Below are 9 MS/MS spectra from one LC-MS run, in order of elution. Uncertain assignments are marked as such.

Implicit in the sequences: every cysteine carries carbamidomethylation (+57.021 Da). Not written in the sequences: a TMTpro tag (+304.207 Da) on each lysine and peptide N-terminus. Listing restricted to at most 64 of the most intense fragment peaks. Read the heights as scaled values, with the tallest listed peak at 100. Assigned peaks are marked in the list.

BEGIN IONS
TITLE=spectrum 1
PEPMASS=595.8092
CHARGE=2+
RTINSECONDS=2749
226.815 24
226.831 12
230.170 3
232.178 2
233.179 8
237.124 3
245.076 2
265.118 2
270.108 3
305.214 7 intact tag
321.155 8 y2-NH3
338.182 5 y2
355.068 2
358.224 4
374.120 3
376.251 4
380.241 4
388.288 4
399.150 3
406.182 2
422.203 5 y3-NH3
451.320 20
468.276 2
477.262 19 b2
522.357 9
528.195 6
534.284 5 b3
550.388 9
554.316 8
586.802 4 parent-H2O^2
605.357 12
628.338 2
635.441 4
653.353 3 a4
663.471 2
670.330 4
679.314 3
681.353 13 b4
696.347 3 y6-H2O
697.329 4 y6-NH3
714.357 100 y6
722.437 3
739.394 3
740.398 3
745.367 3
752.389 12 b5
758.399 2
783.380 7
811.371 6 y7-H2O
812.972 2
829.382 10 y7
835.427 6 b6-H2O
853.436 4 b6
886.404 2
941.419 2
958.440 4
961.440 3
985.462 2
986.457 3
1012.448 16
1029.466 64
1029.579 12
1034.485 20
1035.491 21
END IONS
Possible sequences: {"GN(deam)GFATYR": "near certain"}

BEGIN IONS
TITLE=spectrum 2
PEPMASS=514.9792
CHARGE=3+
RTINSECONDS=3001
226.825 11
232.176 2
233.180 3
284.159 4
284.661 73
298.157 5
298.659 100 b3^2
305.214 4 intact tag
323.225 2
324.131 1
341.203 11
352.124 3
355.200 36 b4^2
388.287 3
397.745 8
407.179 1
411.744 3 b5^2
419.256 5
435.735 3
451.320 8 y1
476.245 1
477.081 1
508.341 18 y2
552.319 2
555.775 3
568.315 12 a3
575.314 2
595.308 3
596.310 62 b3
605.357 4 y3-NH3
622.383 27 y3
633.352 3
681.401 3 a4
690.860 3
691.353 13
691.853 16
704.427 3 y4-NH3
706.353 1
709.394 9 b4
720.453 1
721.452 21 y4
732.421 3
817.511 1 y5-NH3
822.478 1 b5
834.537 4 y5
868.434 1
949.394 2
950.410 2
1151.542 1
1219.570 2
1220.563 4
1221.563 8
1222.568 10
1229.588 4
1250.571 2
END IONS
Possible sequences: {"D(-h2o)GHLIVNGK": "very likely"}

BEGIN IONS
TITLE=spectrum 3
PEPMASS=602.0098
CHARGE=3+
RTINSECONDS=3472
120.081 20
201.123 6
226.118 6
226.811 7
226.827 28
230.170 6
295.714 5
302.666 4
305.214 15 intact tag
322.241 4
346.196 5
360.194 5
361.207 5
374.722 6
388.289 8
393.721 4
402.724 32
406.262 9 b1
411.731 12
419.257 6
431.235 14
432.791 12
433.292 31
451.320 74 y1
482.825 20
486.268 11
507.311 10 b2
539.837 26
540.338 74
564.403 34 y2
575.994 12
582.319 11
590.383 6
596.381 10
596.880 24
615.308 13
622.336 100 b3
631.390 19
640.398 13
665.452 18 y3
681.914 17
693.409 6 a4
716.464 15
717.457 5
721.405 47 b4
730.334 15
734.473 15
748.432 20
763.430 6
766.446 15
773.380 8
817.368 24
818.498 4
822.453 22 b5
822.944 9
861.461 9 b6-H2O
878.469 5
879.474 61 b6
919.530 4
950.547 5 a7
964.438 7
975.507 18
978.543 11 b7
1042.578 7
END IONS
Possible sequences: {"TTDVTGVCTLK picked at isotope +1": "near certain"}

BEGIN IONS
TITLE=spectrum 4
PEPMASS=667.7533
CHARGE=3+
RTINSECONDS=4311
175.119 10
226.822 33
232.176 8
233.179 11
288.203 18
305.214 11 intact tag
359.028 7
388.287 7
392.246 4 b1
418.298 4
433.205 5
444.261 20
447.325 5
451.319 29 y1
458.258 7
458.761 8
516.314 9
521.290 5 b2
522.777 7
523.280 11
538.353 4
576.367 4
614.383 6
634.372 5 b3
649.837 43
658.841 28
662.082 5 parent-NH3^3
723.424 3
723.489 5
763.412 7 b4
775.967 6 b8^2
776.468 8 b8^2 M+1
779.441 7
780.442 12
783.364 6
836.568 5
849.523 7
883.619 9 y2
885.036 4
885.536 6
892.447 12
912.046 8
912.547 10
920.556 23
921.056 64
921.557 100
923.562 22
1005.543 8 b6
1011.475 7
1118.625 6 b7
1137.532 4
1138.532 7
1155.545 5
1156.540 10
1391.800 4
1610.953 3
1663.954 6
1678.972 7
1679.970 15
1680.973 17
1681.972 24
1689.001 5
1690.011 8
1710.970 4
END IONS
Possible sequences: {"SQ(deam)LEEIIKK": "very likely"}

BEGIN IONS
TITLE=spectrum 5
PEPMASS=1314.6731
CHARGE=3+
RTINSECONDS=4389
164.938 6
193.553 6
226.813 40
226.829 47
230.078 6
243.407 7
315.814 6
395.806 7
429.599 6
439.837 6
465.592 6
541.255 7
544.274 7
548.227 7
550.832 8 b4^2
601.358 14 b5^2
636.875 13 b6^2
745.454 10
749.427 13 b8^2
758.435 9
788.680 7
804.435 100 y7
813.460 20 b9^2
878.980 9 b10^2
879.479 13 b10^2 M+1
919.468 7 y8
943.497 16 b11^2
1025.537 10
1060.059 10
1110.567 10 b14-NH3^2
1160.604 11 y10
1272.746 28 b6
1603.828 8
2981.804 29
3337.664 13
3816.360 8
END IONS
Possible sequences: {"SKEFTAPQQMEYSTTGGNLTLQDPGNYVVR picked at isotope +2": "very likely"}

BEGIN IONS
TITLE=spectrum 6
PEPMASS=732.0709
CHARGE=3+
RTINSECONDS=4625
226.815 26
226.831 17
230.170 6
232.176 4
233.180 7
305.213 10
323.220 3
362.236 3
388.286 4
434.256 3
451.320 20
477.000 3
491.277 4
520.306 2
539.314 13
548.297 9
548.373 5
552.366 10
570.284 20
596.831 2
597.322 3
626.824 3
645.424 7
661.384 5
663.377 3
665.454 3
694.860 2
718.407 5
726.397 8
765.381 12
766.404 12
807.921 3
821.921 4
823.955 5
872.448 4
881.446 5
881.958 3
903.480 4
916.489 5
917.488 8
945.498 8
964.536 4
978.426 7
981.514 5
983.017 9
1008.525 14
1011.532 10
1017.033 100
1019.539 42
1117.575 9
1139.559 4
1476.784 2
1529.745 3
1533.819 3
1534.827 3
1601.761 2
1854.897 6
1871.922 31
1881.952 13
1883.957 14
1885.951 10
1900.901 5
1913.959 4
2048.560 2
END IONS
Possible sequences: unidentified

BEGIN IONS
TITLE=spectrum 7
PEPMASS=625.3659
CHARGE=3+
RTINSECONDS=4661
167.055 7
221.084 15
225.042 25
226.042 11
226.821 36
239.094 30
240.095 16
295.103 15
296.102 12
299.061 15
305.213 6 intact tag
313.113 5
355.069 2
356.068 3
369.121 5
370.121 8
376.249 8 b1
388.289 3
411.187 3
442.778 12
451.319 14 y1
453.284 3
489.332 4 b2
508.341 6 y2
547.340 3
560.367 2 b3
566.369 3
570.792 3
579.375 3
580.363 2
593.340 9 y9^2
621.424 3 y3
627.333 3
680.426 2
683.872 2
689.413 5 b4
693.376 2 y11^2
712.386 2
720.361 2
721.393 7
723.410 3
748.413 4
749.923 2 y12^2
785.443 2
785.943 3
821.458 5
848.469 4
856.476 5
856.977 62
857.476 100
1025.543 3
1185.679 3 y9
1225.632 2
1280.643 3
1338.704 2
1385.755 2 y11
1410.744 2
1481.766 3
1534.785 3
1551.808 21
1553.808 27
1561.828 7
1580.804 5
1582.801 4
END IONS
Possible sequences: {"AIAEATEAGLLGK plus a sodium ion in place of a proton (+21.982 Da), site not determined": "toss-up"}

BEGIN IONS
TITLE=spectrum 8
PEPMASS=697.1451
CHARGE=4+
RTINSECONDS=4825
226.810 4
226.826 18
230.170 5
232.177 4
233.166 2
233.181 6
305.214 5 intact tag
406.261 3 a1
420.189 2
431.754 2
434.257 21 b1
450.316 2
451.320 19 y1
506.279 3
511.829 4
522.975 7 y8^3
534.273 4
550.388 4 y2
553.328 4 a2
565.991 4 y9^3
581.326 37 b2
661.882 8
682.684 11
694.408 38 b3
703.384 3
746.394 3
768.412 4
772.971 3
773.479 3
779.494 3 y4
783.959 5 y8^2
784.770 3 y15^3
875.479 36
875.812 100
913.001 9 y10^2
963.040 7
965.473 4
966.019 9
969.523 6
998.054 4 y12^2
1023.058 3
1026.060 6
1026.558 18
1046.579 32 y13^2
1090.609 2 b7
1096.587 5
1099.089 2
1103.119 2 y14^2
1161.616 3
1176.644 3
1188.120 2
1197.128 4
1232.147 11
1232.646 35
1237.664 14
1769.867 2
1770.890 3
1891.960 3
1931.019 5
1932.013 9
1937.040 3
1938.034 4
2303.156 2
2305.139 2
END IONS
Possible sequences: {"EFIPAVEEGFKEQTVK plus a sodium ion in place of a proton (+21.982 Da), site not determined": "very likely"}

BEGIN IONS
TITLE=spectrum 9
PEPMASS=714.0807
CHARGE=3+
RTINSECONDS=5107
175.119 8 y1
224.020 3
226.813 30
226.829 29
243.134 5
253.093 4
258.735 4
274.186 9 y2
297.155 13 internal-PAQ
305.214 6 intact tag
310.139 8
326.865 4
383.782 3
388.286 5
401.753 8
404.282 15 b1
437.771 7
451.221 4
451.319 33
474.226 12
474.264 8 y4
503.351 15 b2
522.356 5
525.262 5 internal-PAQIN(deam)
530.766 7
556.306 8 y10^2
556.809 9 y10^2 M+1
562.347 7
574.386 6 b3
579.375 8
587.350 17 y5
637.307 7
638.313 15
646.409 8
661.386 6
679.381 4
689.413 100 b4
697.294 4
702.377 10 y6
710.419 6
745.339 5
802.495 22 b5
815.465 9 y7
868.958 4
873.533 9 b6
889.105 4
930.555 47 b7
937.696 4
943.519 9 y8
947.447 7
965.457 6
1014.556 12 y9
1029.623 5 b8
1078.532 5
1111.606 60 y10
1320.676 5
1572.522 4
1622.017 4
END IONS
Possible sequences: {"VVADIAGVPAQIN(deam)IAEVR": "near certain"}

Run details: Enzyme used for proteolysis: trypsin. Run on Orbitrap Fusion Lumos.